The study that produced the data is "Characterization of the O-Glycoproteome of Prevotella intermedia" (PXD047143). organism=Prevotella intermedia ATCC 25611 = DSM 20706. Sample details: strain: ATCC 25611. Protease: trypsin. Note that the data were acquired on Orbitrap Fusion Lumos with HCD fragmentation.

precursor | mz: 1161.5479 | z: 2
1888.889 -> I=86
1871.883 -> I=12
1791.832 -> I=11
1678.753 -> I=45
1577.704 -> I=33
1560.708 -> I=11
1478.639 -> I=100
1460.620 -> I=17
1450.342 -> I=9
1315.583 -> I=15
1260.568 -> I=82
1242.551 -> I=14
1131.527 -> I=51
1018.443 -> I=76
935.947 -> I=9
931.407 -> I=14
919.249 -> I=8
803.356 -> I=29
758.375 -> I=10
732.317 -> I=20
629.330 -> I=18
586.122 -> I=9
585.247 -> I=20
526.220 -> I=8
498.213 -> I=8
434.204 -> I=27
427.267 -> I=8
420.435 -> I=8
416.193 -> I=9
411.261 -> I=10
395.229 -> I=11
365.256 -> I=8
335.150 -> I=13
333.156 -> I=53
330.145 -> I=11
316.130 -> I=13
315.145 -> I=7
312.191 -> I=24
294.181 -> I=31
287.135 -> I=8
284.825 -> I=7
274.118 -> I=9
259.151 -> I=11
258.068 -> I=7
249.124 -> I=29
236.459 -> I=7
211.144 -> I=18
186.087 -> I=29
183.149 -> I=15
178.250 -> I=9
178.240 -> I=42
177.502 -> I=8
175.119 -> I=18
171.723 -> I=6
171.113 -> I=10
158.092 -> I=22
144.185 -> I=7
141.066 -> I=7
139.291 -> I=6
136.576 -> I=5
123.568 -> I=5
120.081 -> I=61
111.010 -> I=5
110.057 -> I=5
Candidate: NAFTPLTVW[Dioxidation]EISQAFSYC[Carbamidomethyl]R (0.90)
Modified residues: dioxidation on W9 and carbamidomethylation on C18
Calculated mass: 2321.0787 Da
Precursor error: +1.1 ppm
Explained intensity: 79%
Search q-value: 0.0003
Source protein: 1,4-dihydroxy-2-naphthoyl-CoA synthase (menB, A0A2A6EHD2)
Taxon: Prevotella intermedia
Neutral mass: 2321.081 Da
Residues whose order the peaks leave open: N1-A2
What each peak is:
1888.889 -> I=86 <y15>
1871.883 -> I=12 <none>
1791.832 -> I=11 <y14>
1678.753 -> I=45 <y13>
1577.704 -> I=33 <y12>
1560.708 -> I=11 <none>
1478.639 -> I=100 <y11>
1460.620 -> I=17 <y11-H2O>
1450.342 -> I=9 <none>
1315.583 -> I=15 <none>
1260.568 -> I=82 <y10>
1242.551 -> I=14 <y10-H2O>
1131.527 -> I=51 <y9>
1018.443 -> I=76 <y8>
935.947 -> I=9 <y15-H2O 2+>
931.407 -> I=14 <y7>
919.249 -> I=8 <none>
803.356 -> I=29 <y6>
758.375 -> I=10 <int PLTVW[Dioxidation]E>
732.317 -> I=20 <y5>
629.330 -> I=18 <int PLTVW[Dioxidation]>
586.122 -> I=9 <none>
585.247 -> I=20 <y4>
526.220 -> I=8 <none>
498.213 -> I=8 <y3>
434.204 -> I=27 <b4>
427.267 -> I=8 <none>
420.435 -> I=8 <none>
416.193 -> I=9 <b4-H2O>
411.261 -> I=10 <int PLTV>
395.229 -> I=11 <none>
365.256 -> I=8 <none>
335.150 -> I=13 <y2>
333.156 -> I=53 <b3>
330.145 -> I=11 <none>
316.130 -> I=13 <b3-NH3>
315.145 -> I=7 <b3-H2O>
312.191 -> I=24 <int TPL>
294.181 -> I=31 <int TPL-H2O>
287.135 -> I=8 <int SQA>
284.825 -> I=7 <none>
274.118 -> I=9 <none>
259.151 -> I=11 <none>
258.068 -> I=7 <none>
249.124 -> I=29 <int FT>
236.459 -> I=7 <none>
211.144 -> I=18 <int PL>
186.087 -> I=29 <b2>
183.149 -> I=15 <int PL-CO>
178.250 -> I=9 <none>
178.240 -> I=42 <none>
177.502 -> I=8 <none>
175.119 -> I=18 <y1>
171.723 -> I=6 <none>
171.113 -> I=10 <none>
158.092 -> I=22 <a2>
144.185 -> I=7 <none>
141.066 -> I=7 <none>
139.291 -> I=6 <none>
136.576 -> I=5 <none>
123.568 -> I=5 <none>
120.081 -> I=61 <Imm-F>
111.010 -> I=5 <none>
110.057 -> I=5 <none>